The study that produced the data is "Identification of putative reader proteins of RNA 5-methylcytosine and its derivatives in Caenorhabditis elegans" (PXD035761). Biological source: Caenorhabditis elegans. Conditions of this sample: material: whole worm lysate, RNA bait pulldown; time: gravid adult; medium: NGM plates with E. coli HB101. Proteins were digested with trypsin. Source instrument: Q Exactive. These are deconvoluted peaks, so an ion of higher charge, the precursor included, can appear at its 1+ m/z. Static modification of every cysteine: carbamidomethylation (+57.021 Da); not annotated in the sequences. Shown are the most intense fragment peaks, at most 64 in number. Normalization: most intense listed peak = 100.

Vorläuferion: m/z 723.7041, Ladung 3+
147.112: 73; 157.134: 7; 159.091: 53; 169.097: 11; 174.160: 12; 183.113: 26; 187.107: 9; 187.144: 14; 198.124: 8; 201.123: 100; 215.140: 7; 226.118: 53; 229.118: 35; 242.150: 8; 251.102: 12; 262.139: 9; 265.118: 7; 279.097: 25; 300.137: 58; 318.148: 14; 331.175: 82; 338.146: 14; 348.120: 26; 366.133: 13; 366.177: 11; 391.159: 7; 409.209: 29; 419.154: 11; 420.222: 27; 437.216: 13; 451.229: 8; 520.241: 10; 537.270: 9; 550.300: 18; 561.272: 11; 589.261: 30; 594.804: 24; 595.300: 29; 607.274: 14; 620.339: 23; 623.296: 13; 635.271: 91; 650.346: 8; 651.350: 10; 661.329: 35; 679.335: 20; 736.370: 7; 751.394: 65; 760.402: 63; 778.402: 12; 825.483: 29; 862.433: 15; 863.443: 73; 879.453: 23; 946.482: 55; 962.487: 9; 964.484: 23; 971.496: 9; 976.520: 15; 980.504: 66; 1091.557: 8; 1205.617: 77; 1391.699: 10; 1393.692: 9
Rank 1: EVIAEHVWPQTQTLQFDK (confident)
Mods: none
Formula: C99H149N25O30
Calculated monoisotopic mass: 2168.0902 Da
Mass error: +0.1 ppm
Intensity explained: 64%
Cleavages seen: 12 of 17
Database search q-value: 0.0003
Neutral mass: 2168.090 Da
Order not fixed by the main ion series: E1-V2, I3-H6, P9-Q10
Peak labels: 147.112 y1 | 159.091 imm(W) | 187.144 internal TL-CO | 198.124 internal PQ-CO | 201.123 a2 | 215.140 internal TL | 226.118 internal PQ | 229.118 b2 | 242.150 internal LQ | 262.139 y2 | 331.175 b6-H2O++ | 338.146 internal AEH | 366.177 internal EHV | 391.159 internal QFD | 409.209 y3 | 437.216 internal AEHV | 451.229 internal IAEH | 520.241 y4-NH3 | 537.270 y4 | 594.804 y10-NH3++ | 595.300 b10++ | 650.346 y5 | 661.329 b6-H2O | 679.335 b6 | 751.394 y6 | 760.402 b7-H2O | 778.402 b7 | 862.433 y7-NH3 | 879.453 y7 | 946.482 b8-H2O | 962.487 y8-H2O | 964.484 b8 | 980.504 y8 | 1091.557 y9-NH3 | 1205.617 y10 | 1391.699 y11